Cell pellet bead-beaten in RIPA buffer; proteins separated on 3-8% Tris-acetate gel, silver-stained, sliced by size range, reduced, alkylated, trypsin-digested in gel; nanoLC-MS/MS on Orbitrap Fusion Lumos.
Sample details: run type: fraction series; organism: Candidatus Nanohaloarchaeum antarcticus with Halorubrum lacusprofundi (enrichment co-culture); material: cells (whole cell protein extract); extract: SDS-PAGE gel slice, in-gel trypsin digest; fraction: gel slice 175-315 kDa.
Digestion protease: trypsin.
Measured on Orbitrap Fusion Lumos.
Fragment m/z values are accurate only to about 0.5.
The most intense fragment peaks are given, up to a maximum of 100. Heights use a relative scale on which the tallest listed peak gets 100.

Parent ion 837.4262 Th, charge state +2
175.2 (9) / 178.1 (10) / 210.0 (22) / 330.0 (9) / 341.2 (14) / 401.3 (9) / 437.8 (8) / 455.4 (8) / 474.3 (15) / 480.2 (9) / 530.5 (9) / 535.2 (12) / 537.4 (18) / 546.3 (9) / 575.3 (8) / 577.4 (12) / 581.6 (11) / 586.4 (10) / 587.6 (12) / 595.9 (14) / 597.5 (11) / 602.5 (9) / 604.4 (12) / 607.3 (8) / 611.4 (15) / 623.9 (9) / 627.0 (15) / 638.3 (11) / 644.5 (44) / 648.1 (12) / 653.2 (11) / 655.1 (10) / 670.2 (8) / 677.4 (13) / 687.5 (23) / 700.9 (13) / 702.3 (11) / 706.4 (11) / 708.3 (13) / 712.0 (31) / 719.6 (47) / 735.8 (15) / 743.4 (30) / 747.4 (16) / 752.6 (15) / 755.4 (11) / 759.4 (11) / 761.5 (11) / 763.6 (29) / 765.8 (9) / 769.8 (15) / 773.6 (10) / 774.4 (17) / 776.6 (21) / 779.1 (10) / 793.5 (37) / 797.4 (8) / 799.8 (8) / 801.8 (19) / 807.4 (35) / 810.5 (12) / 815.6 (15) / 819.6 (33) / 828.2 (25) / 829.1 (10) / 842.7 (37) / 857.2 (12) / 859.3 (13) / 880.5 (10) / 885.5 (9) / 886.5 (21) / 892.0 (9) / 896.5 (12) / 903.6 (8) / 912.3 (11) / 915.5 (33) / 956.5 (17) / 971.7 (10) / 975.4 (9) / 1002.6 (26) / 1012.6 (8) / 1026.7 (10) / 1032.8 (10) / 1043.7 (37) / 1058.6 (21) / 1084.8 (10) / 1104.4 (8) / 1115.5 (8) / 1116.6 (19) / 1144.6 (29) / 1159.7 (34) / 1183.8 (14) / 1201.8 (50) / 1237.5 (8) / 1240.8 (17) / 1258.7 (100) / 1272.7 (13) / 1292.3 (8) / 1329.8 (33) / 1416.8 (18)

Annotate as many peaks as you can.
175.2 → y_1
455.4 → b_6-18
474.3 → y_4
530.5 → b_7
644.5 → y_6
743.4 → y_7
759.4 → b_9
903.6 → a_10
915.5 → y_8
1012.6 → b_11-18
1043.7 → y_9
1144.6 → y_10
1201.8 → y_11
1258.7 → y_12
1329.8 → y_13
1416.8 → y_14

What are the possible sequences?
VGTSAGGTQD(+57.02)VGLAVER - fairly high, 90%

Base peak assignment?
Ion: y_12. m/z: 1258.7. Corresponds to the last 12 residues (GGTQDVGLAVER), charge 1+.

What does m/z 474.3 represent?
At m/z 474.3: y_4, corresponding to the last 4 residues (AVER), charge 1+.

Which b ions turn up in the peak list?
b7 and b9.